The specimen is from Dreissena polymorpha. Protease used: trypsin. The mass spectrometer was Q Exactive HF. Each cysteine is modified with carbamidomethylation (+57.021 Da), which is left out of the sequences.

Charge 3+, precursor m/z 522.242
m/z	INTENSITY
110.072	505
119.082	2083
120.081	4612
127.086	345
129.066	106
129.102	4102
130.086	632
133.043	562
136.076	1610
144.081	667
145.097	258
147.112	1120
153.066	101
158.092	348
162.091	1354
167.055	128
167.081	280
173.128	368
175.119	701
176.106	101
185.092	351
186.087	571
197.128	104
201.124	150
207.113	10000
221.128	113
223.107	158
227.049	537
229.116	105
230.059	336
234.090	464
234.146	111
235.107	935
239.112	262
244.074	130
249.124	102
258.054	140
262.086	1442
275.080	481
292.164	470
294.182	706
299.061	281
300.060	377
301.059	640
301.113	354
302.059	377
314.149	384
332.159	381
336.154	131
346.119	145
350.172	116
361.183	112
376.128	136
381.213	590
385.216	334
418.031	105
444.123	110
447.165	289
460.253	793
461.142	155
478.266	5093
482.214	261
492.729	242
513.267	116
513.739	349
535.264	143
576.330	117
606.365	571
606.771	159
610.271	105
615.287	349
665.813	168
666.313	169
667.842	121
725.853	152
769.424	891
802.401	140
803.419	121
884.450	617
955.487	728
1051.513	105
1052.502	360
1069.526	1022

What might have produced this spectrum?
SFTCNADYKPSFK [0.99]

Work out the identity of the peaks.
147.112	y1 +K
294.182	y2 +F
381.213	y3 +S
478.266	y4 +P
606.365	y5 +K
769.424	y6 +Y
385.216	y6++
884.450	y7 +D
955.487	y8 +A
1069.526	y9 +N
535.264	y9++
615.287	y10++ +C
665.813	y11++ +T
235.107	b2 +SF
336.154	b3 +T
129.102	y1-H2O
130.086	y1-NH3
460.253	y4-H2O
1051.513	y9-H2O
1052.502	y9-NH3
606.771	y10-NH3++
207.113	a2
158.092	int NA-CO
167.081	int PS-H2O
185.092	int PS
186.087	int NA
221.128	int FT-CO
234.090	int TC-CO
244.074	int TC-H2O
249.124	int FT
262.086	int TC
275.080	int CN
292.164	int YK
301.113	int NAD
314.149	int PSF-H2O
332.159	int PSF
346.119	int CNA
376.128	int TCN
447.165	int TCNA
461.142	int CNAD
120.081	F immonium
133.043	C(cam) immonium
136.076	Y immonium
666.313	y11++ iso1

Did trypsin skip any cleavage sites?
Missed cleavages: none.

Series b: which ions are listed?
b2 and b3.

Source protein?
Uncharacterized protein (DPMN_153806, A0A9D4FQK8), residues 27 to 39.